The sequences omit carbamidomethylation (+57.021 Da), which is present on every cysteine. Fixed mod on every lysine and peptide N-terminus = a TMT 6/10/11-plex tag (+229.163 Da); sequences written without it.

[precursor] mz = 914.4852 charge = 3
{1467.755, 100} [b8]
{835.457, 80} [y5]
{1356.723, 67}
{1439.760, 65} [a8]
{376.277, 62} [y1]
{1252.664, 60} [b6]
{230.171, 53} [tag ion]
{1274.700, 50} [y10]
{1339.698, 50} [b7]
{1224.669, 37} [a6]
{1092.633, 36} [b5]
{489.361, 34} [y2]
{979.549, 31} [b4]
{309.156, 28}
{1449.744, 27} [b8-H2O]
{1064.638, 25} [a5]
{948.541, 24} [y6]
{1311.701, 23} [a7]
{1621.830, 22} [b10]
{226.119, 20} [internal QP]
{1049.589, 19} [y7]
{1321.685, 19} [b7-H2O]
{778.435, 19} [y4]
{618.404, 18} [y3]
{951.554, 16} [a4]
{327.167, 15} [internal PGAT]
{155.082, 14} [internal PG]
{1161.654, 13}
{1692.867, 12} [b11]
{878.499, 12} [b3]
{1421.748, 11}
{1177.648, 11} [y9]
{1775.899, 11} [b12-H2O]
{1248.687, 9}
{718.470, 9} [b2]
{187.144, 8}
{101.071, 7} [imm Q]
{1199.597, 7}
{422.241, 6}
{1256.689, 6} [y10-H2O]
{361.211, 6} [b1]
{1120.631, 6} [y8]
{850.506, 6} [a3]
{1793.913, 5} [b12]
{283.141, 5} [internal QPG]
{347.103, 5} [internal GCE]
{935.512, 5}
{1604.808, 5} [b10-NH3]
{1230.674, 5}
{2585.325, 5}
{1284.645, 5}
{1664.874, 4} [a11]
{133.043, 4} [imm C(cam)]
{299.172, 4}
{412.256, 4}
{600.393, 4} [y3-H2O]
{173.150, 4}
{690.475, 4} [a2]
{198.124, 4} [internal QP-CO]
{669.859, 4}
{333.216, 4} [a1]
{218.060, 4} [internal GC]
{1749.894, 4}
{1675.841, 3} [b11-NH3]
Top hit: MKCTLCSQPGATIGCEIK, 0.99
Modifications: only the fixed ones
Share of listed intensity explained: 85%
Bonds covered: 17 of 17
Protein match: PHD finger protein 6 (PHF6, Q8IWS0)
Observed mass: 2740.434 Da
Order not shown by the fragments: none

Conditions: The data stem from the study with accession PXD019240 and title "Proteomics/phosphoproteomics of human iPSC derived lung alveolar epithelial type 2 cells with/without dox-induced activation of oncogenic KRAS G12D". organism=Homo sapiens. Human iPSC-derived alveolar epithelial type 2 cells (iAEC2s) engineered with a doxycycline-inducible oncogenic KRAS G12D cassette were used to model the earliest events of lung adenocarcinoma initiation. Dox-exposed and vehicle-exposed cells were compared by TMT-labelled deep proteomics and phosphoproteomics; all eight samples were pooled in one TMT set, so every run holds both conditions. Sample details: strain: iPSC line with NKX2-1 GFP and SFTPC tdTomato reporters; material: iPSC-derived alveolar epithelial type 2 cells; genotype: doxycycline-inducible KRAS G12D in AAVS1; extract: whole proteome; tmt mix: doxycycline vs vehicle. Digestion was done with trypsin. Recorded on Q Exactive HF-X. Where isotope peaks gave a fragment's charge, it was converted to its singly charged m/z.